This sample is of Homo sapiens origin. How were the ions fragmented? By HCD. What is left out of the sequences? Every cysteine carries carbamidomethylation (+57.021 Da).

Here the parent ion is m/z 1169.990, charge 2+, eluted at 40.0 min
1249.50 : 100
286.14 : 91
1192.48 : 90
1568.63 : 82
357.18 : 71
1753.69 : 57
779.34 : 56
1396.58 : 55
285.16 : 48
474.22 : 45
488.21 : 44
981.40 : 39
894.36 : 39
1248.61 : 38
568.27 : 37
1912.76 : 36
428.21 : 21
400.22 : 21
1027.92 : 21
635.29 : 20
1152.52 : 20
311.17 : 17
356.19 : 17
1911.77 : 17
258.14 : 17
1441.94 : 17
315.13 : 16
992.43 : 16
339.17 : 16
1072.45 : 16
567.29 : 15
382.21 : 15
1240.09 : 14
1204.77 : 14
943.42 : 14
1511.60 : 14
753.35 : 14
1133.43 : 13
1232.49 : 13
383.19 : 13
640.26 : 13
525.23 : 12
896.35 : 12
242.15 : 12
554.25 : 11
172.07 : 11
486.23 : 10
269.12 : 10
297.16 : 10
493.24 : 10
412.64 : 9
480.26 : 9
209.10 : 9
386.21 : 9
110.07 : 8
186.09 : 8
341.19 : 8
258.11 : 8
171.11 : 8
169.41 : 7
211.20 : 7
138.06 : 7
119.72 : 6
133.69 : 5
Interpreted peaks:
y5	488.21
y8 +GSF	779.34
y9 +D	894.36
y10 +S	981.40
y12 +PN	1192.48
y13 +G	1249.50
y14 +F	1396.58
y15 +D	1511.60
y16 +G	1568.63
y18 +GQ	1753.69
y20 +GT	1911.77
b3 +N[Deamidated]GL	286.14
b4 +A	357.18
b5 +A	428.21
b11	943.42
y13-17	1232.49
b4-18	339.17
b7-18	568.27
b9-18	753.35
b12-18	1072.45
a3	258.14
a5	400.22
internal GL	171.11
internal GQ	186.09
internal HA	209.10
internal GPN	269.12
H immonium	110.07
y20 isotope	1912.76
Interpretation: N[Deamidated]GLAAGTGQGDFGPNSDGSFHASSS
Probability: 0.95
Chemical formula: C96H139N29O40
Calculated monoisotopic mass: 2337.9734 Da
Explained intensity: 65%
Bond coverage: 13 of 24
Protein: IgG receptor FcRn large subunit p51 (FCGRT, P55899)
Location: 238-262
Taxon: Homo sapiens
Stretches of unproven order: N1-L3, G6-T7, G8-Q9, P14-N15, G18-F20, H21-S25